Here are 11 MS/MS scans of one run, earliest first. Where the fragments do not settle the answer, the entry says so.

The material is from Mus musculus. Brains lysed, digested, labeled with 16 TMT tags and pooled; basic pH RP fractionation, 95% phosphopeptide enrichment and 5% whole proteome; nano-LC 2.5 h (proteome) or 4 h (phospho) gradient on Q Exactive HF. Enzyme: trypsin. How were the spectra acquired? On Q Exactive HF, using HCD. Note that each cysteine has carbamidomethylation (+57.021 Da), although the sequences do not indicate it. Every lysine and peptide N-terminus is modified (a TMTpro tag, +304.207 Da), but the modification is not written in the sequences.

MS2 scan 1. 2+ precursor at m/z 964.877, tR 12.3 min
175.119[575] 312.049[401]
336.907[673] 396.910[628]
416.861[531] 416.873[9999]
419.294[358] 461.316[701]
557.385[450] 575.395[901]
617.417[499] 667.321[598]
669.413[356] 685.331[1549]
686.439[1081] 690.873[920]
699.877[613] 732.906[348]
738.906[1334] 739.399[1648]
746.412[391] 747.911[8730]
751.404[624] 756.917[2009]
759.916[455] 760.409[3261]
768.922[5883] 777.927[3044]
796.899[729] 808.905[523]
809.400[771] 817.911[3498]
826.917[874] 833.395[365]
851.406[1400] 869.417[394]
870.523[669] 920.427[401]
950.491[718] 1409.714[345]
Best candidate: unassigned

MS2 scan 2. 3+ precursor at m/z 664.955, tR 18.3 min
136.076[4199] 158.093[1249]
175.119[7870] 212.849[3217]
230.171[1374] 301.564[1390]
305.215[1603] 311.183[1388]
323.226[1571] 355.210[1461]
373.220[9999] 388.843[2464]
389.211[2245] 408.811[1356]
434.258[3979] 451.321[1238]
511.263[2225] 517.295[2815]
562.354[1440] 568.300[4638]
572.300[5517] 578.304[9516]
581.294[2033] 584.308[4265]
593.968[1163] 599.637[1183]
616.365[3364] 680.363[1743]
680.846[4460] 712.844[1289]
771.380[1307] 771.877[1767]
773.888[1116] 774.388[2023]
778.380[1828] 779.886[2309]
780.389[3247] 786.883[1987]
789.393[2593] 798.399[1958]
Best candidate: EM[+15.9949]VY[+79.9663]ASRESS[+79.9663]PTR, probability 30% or EM[+15.9949]VYAS[+79.9663]RESS[+79.9663]PTR, probability 25% or EM[+15.9949]VYASRES[+79.9663]S[+79.9663]PTR, probability 25% or something unlisted, probability 20%
The fragments leave the site open.
Peak annotations for the leading candidate: 373.22 = y3; 175.12 = y1; 136.08 = Y immonium; 434.26 = b1; 616.37 = b3-CH4SO; 517.30 = b2-CH4SO; 581.29 = b2; 680.36 = b3; 305.22 = tag ion; 355.21 = y3-H2O; 158.09 = y1-NH3

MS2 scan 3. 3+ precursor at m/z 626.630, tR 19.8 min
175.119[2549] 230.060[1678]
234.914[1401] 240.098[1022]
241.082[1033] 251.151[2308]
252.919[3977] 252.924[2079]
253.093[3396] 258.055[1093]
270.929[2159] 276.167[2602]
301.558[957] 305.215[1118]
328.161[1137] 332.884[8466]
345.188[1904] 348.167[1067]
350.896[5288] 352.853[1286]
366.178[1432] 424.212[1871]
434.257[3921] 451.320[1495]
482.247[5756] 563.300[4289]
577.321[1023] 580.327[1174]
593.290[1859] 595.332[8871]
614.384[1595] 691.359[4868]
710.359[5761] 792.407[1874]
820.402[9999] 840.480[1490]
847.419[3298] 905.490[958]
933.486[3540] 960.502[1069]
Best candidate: EEQELHDIHS[+79.9663]TR, probability 95% or EEQELHDIHST[+79.9663]R, probability 5%
The fragments leave the site open.
Peak annotations for the leading candidate: 820.40 = b4; 595.33 = y5-H3PO4; 710.36 = y6-H3PO4; 482.25 = y4-H3PO4; 691.36 = b3; 563.30 = b2; 434.26 = b1; 933.49 = b5; 253.09 = int(HD); 847.42 = y7-H3PO4; 276.17 = y2; 175.12 = y1; 251.15 = int(LH); 345.19 = y3-H3PO4; 792.41 = a4; 424.21 = y7-H3PO4 2+; 593.29 = b7 2+; 366.18 = int(LHD); 305.22 = tag ion; 960.50 = y8-H3PO4; 905.49 = a5

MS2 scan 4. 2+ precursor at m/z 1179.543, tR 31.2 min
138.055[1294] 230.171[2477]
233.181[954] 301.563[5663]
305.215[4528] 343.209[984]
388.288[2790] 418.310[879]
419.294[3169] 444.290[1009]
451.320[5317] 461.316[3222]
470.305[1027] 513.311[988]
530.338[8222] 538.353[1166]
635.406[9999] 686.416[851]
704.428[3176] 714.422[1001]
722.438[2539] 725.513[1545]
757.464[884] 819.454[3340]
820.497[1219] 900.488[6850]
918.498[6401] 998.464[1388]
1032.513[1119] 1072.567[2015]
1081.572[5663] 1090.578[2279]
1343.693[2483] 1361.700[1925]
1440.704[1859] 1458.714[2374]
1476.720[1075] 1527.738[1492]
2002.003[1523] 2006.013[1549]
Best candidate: RS[+79.9663]PSADQSLDDS[+79.9663]PSK, probability 80% or RSPS[+79.9663]ADQSLDDS[+79.9663]PSK, probability 5% or something unlisted, probability 15%
The fragments leave the site open.
Peak annotations for the leading candidate: 635.41 = y3; 530.34 = b2-H3PO4; 900.49 = b6-H3PO4; 451.32 = y1; 305.22 = tag ion; 819.45 = y5-H3PO4; 461.32 = b1; 704.43 = y4-H3PO4; 1343.69 = b10-H3PO4; 1458.71 = b11-H3PO4; 998.46 = b6; 538.35 = y2; 714.42 = b4-H3PO4

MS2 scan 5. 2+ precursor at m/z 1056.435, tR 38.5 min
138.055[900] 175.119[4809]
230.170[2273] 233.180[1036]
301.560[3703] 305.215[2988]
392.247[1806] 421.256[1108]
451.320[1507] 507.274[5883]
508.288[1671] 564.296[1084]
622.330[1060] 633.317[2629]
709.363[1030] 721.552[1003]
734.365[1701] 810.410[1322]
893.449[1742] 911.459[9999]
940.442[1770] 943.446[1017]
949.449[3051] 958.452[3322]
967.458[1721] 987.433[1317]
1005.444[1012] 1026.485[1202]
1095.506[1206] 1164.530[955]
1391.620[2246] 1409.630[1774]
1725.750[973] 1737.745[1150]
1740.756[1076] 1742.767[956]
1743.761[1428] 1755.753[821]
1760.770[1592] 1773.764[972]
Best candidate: SDGS[+79.9663]TSS[+79.9663]DTTSNSFVR, probability 60% or SDGSTS[+79.9663]S[+79.9663]DTTSNSFVR, probability 20% or SDGST[+79.9663]SS[+79.9663]DTTSNSFVR, probability 10%
The fragments leave the site open.
Peak annotations for the leading candidate: 911.46 = y8; 507.27 = b2; 175.12 = y1; 305.22 = tag ion; 633.32 = b4-H3PO4; 392.25 = b1; 893.45 = y8-H2O; 734.37 = b5-H3PO4; 508.29 = y4; 810.41 = y7; 1095.51 = y10-H3PO4; 1026.49 = y9; 421.26 = y3; 564.30 = b3; 622.33 = y5; 709.36 = y6

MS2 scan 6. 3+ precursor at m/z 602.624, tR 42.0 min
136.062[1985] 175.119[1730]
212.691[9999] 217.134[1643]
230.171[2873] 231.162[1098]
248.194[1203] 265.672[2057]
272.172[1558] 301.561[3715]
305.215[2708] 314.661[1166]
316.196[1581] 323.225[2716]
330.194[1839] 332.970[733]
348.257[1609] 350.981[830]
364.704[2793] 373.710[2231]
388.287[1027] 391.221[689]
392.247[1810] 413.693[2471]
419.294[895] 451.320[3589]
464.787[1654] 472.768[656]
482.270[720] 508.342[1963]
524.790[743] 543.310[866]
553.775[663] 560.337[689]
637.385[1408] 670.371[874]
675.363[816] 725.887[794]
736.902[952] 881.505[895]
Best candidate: no peptide assigned

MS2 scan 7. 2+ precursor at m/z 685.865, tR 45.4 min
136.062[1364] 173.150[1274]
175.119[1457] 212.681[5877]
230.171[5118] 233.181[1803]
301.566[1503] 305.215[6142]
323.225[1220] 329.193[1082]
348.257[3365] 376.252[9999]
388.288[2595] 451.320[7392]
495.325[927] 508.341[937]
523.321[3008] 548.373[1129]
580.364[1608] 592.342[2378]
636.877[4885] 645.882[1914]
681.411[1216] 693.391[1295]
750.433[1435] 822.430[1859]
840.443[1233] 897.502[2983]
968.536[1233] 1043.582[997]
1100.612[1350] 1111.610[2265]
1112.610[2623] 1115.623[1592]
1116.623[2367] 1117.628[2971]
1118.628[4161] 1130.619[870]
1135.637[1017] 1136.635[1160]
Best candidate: AFSTEVQER, probability 70% or something unlisted, probability 30%
Peak annotations: 376.25 = b1; 305.22 = tag ion; 348.26 = a1; 523.32 = b2; 592.34 = b3-H2O; 822.43 = b5-H2O; 175.12 = y1; 693.39 = b4-H2O; 840.44 = b5; 495.33 = a2

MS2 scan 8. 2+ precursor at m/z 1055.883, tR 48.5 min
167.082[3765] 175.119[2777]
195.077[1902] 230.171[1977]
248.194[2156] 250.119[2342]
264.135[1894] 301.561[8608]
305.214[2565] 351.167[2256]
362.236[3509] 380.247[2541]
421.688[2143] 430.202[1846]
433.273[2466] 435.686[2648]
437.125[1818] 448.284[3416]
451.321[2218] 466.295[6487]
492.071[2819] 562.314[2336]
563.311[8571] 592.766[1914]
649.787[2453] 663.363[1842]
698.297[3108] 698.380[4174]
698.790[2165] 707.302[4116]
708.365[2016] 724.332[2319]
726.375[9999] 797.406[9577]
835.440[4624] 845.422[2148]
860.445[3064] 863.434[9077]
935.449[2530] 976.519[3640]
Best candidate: not identified

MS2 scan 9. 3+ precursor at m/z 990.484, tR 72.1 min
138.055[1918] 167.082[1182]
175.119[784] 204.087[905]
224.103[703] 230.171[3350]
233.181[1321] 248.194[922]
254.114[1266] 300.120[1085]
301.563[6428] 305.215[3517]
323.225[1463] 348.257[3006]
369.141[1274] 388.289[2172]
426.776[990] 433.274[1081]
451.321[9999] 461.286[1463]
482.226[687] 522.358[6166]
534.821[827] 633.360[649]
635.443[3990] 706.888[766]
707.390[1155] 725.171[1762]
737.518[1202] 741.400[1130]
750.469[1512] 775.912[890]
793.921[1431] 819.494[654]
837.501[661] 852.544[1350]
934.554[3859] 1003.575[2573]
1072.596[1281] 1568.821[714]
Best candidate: KDS[+79.9663]FSQESSPSS[+79.9663]PSDLAK, probability 95%
Peak annotations: 451.32 = y1; 522.36 = y2; 635.44 = y3; 934.55 = y6; 305.22 = tag ion; 1003.58 = y7-H3PO4; 750.47 = y4; 461.29 = b3-H3PO4 2+; 793.92 = b9-H3PO4 2+; 852.54 = b2; 737.52 = b1; 707.39 = b7-H3PO4 2+ 13C; 300.12 = int(PSD); 426.78 = b2 2+; 534.82 = b4-H3PO4 2+; 706.89 = b7-H3PO4 2+; 837.50 = y5; 819.49 = y5-H2O

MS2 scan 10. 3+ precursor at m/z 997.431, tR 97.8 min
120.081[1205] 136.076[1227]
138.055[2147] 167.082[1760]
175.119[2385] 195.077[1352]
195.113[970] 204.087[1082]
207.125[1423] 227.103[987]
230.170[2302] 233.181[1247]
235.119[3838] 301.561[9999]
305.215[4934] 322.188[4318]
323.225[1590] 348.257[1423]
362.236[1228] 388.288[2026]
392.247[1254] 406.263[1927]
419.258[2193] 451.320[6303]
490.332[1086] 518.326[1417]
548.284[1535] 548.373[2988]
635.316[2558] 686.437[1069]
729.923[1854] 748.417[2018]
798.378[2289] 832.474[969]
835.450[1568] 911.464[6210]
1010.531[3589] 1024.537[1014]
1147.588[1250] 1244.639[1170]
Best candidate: NVTESS[+79.9663]S[+79.9663]FSGGDNPHVLYSPEFR, probability 35% or NVTESS[+79.9663]SFS[+79.9663]GGDNPHVLYSPEFR, probability 25% or NVTESSS[+79.9663]FS[+79.9663]GGDNPHVLYSPEFR, probability 20% or something unlisted, probability 20%
The fragments leave the site open.
Peak annotations for the leading candidate: 911.46 = y7; 305.22 = tag ion; 322.19 = y2; 1010.53 = y8; 635.32 = y5; 175.12 = y1; 798.38 = y6; 419.26 = b1; 748.42 = b4; 835.45 = b5; 548.28 = y4; 518.33 = b2; 1147.59 = y9; 136.08 = Y immonium; 120.08 = F immonium; 1244.64 = y10; 490.33 = a2

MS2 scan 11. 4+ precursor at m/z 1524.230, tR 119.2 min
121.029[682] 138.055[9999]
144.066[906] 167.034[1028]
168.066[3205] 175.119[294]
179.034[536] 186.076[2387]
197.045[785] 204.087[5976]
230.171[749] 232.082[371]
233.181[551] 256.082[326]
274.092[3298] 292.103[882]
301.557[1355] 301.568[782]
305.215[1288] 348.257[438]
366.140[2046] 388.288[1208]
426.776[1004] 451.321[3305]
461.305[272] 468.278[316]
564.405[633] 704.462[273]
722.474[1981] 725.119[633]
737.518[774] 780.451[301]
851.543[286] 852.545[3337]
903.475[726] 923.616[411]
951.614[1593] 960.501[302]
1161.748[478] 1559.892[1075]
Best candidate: no confident match